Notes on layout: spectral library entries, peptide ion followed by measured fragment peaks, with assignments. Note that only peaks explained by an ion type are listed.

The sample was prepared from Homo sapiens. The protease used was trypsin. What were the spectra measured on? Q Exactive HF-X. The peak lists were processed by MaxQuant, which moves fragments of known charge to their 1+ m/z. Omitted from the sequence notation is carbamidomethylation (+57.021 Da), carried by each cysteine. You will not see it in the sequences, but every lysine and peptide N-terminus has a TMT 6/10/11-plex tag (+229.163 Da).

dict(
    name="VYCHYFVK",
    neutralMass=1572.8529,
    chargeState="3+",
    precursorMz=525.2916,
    mass_to_charge=[110.072,120.081,133.043,136.076,230.171,301.245,329.240,376.277,395.201,475.346,492.303,622.414,624.340,652.334,761.399,785.478,789.395],
    y=[100.0,20.9,7.1,35.4,52.6,8.5,24.9,45.0,5.8,26.7,32.3,33.6,23.7,54.0,6.3,5.3,7.2],
    ion=["immonium H","immonium F","immonium C(cam)","immonium Y","cleaved tag","a1+","b1+","y1+","b4++","y2+","b2+","y3+","a3+","b3+","a4+","y4+","b4+"]
)
Certainty: 99%

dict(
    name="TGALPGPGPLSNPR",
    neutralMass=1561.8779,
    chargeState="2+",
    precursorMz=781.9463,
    mass_to_charge=[175.119,230.171,255.146,272.172,331.219,388.240,431.282,459.277,544.367,572.362,726.436,991.534],
    y=[37.9,100.0,19.4,18.1,13.7,25.5,24.2,83.2,20.6,57.8,13.9,25.4],
    ion=["y1+","cleaved tag","y2-NH3+","y2+","b1+","b2+","a3+","b3+","a4+","b4+","b6+","y10+"]
)
Certainty: 99%